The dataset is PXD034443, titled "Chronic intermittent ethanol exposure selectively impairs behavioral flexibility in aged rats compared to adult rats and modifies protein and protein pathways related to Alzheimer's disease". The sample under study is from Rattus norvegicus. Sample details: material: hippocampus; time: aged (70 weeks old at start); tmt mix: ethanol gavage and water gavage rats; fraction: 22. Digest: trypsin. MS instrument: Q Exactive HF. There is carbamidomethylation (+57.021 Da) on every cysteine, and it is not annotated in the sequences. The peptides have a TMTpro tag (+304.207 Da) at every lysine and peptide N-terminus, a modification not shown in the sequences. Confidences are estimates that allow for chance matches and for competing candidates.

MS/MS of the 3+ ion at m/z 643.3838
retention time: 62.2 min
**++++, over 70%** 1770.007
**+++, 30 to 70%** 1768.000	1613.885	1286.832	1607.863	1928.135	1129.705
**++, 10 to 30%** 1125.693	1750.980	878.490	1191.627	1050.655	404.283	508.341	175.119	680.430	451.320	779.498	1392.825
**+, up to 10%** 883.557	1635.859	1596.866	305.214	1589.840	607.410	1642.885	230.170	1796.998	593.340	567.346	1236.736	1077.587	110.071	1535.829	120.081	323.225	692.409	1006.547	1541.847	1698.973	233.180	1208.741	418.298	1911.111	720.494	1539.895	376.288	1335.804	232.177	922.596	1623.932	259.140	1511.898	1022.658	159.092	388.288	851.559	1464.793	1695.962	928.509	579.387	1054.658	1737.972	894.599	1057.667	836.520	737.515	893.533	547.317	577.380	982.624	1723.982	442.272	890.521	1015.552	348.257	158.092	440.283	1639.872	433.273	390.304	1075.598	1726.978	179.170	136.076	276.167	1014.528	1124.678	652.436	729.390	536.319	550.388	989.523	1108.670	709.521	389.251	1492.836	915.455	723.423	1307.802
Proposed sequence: KNAQWVGFITR
Estimated probability: 0.90
Mods: only the fixed ones
Mass error: +0.3 ppm
Cleavages seen: 10 of 10
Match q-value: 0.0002
From protein: Acid ceramidase (Asah1, Q6P7S1)
Location: 243-253
Protein's organism: Rattus norvegicus
Order taken from the database: none
Labelled peaks:
120.081,imm F
158.092,y1-NH3
159.092,imm W
175.119,y1
259.140,y2-NH3
276.167,y2
305.214,tag ion
389.251,y3
536.319,y4
593.340,y5
692.409,y6
709.521,a1
737.515,b1
851.559,b2
878.490,y7
894.599,a3
922.596,b3
989.523,y8-NH3
1006.547,y8
1022.658,a4
1050.655,b4
1077.587,y9
1191.627,y10
1208.741,a5
1236.736,b5
1307.802,a6
1335.804,b6
1392.825,b7
1511.898,a8
1539.895,b8
1928.135,p